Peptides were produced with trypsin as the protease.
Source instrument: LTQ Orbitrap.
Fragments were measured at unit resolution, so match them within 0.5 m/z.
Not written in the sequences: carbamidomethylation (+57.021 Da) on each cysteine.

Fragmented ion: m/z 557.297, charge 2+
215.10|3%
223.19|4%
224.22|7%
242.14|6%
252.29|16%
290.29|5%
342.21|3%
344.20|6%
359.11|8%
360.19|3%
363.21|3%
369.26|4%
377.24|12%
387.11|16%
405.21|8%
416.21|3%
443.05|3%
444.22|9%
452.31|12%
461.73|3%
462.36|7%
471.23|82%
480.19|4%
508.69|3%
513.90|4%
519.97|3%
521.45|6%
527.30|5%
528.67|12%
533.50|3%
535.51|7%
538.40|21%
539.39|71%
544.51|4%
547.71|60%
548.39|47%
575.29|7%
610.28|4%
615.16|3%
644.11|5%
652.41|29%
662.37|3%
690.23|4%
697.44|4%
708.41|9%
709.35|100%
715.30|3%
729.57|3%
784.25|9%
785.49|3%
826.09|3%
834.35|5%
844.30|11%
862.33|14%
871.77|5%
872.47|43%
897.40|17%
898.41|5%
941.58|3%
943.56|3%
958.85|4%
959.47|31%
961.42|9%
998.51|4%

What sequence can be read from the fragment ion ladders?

From precursor m/z 557.297 and charge 2+, the neutral mass comes to 1112.579 Da.

y series read C-terminus first; origin at water plus a proton (19.018):
y 252.29: +233.27 = a gap of unknown composition
y 452.31: +200.02 = a mass that would fit A + E, or L/I + S, or T + V
y 539.39: +87.08 = S
y 652.41: +113.02 = L/I
y 709.35: +56.94 = G
y 872.47: +163.12 = Y
y 959.47: +87.00 = S
The last y ion falls 154.12 short of MH+, which corresponds to a mass that would fit G + P

b ladder (N-terminus first), start = proton (1.007):
b 242.14: +241.13 = a mass that would fit K/Q + L/I
b 405.21: +163.07 = Y
b 462.36: +57.15 = G
b 575.29: +112.93 = L/I
b 662.37: +87.08 = S
b 862.33: +199.96 = a mass that would fit A + E, or L/I + S, or T + V
b 961.42: +99.09 = V
From the end of the b ladder to the whole peptide (MH+, less water): 134.16 = a gap of unknown composition

Putting the steps together: <154.12>SYGLS<199.96>V<134.16>. This is not a full sequence. Mass does not tell L from I, so L stands for either.

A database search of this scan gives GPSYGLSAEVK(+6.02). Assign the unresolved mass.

The gap of 154.12 is GP, calculated 154.074.
The gap of 199.96 is AE, calculated 200.080.
The gap of 134.16 is K(+6.02), calculated 134.115.
Total: 1112.581 Da calculated, 1112.579 Da from the precursor.

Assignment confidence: high
Ions assigned: {"b3-H2O+": 224.22, "b3+": 242.14, "y2+": 252.29, "y3-H2O+": 363.21, "a4+": 377.24, "b4-H2O+": 387.11, "b4+": 405.21, "b5-H2O+": 444.22, "y4+": 452.31, "b5+": 462.36, "y5-H2O+": 521.45, "y10++": 528.67, "y5+": 539.39, "precursor-H2O++": 548.39, "b6+": 575.29, "y6+": 652.41, "b7+": 662.37, "y7+": 709.35, "b8-H2O+": 715.30, "b9-H2O+": 844.30, "b9+": 862.33, "y8+": 872.47, "y9-H2O+": 941.58, "b10-H2O+": 943.56, "y9+": 959.47, "b10+": 961.42}